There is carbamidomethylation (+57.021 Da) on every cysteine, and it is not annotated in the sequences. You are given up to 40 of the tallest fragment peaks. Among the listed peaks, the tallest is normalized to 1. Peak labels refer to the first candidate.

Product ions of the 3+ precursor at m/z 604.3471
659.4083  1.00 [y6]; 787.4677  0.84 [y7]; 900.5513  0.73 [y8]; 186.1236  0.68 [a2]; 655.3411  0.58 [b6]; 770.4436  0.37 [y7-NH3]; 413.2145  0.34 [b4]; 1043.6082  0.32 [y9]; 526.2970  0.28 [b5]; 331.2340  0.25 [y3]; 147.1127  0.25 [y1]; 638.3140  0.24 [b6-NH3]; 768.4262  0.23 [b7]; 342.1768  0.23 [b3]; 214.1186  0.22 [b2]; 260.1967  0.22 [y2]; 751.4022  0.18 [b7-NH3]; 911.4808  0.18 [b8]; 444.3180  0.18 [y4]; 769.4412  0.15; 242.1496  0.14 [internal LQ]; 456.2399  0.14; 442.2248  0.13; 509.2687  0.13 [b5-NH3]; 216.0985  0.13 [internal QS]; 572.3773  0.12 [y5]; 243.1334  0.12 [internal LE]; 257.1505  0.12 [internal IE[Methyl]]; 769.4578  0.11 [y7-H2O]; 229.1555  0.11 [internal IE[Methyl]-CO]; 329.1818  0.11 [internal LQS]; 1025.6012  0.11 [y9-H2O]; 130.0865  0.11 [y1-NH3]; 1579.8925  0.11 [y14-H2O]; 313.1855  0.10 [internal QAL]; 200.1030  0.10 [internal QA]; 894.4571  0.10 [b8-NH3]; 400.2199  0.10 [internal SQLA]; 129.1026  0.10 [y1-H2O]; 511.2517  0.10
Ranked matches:
#1 NVQALEIE[Methyl]LQSQLALK (90%)
Modifications: methylation on E8; Molecular formula: C80H139N21O26; Calculated mass: 1810.0200 Da; Error: -0.3 ppm; Share of listed intensity explained: 95%; Cleavages seen: 14 of 15; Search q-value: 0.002; Protein's organism: Homo sapiens; Neutral mass: 1810.019 Da; Residues the ladder does not order: N1-V2

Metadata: Sample from Arabidopsis thaliana. Roots labeled with 150 µM biotin for 1 h; streptavidin bead enrichment of biotinylated proteins, SDS-PAGE in-gel trypsin digest, C18 StageTip cleanup; nanoLC-MS/MS on Q Exactive HF, DDA top10 HCD. Digestion was done with trypsin. Spectrometer: Q Exactive HF. Multiply charged fragments may be listed at their singly charged m/z, since the data were charge-deconvoluted.